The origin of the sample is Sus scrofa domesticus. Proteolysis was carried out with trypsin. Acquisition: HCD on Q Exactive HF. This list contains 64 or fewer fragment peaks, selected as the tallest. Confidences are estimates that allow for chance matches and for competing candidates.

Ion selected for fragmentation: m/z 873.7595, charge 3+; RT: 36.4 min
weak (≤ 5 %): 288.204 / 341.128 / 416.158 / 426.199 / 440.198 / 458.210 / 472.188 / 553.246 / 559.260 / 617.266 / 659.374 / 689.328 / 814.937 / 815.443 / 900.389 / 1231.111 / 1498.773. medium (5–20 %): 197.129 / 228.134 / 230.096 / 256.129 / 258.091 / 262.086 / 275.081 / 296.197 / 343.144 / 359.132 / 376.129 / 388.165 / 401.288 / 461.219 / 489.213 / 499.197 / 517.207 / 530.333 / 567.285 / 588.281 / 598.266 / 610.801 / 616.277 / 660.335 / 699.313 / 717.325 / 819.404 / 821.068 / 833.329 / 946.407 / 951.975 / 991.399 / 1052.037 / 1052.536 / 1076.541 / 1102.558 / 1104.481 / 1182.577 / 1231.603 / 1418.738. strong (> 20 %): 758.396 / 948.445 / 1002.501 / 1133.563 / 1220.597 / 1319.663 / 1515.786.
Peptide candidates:
* [+57.0215]-TPC[+57.0215]TVTC[+57.0215]NIPVVSGKEC[+57.0215]EEIIR - very likely
Modified residues: carbamidomethylation on the N-terminus, carbamidomethylation on C3, carbamidomethylation on C7 and carbamidomethylation on C17
Molecular formula: C108H183N31O38S3
Calculated monoisotopic mass: 2618.2502 Da
Precursor mass error: +2.5 ppm
Intensity explained: 90%
Bond coverage: 19 of 21
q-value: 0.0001
Residues whose order the peaks leave open: C7-N8, I21-R22
Assigned peaks: 288.204 y2 +IR, 401.288 y3 +I, 530.333 y4 +E, 659.374 y5 +E, 819.404 y6 +C[+57.0215], 948.445 y7 +E, 1076.541 y8 +K, 1133.563 y9 +G, 567.285 y9^2, 1220.597 y10 +S, 610.801 y10^2, 1319.663 y11 +V, 660.335 y11^2, 1418.738 y12 +V, 1515.786 y13 +P, 758.396 y13^2, 814.937 y14^2 +I, 951.975 y16^2 +C[+57.0215]N, 1002.501 y17^2 +T, 1052.037 y18^2 +V, 1102.558 y19^2 +T, 1182.577 y20^2 +C[+57.0215], 1231.111 y21^2 +P, 821.068 y21^3, 256.129 b2 +[+57.0215]-TP, 416.158 b3 +C[+57.0215], 517.207 b4 +T, 616.277 b5 +V, 717.325 b6 +T, 991.399 b8 +C[+57.0215]N, 1104.481 b9 +I, 499.197 b4-H2O, 598.266 b5-H2O, 699.313 b6-H2O, 228.134 a2, 388.165 a3, 489.213 a4, 588.281 a5, 689.328 a6, 197.129 PV internal, 230.096 PC[+57.0215]-CO internal, 258.091 PC[+57.0215] internal, 262.086 C[+57.0215]T internal, 275.081 C[+57.0215]N internal, 296.197 PVV internal, 376.129 TC[+57.0215]N internal, 458.210 PC[+57.0215]TV internal, 815.443 y14^2 iso1, 1052.536 y18^2 iso1, 1231.603 y21^2 iso1